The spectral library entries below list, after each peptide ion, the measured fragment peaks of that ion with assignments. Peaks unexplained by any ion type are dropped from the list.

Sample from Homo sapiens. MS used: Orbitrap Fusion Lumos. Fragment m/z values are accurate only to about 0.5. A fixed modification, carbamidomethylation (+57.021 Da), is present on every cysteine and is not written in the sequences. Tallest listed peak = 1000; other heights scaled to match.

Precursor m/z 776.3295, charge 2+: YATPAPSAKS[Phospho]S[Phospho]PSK
	"129.07","1000" = y1-H2O
	"147.17","285" = y1
	"207.24","286" = a2
	"235.09","718" = b2
	"331.25","350" = y3
	"336.22","430" = b3
	"486.26","270" = b5-H2O
	"511.50","227" = y10-H3PO4^2
	"524.85","490" = y9^2
	"560.48","327" = y10^2
	"567.23","237" = y5-H3PO4
	"601.54","264" = b6
	"608.77","334" = y11^2
	"659.47","204" = y12^2
	"688.47","175" = b7
	"727.35","429" = precursor-H3PO4^2
	"950.55","506" = y9-H3PO4
	"1048.51","301" = y9
	"1118.63","311" = y11-H3PO4
Chance of being right: 0.90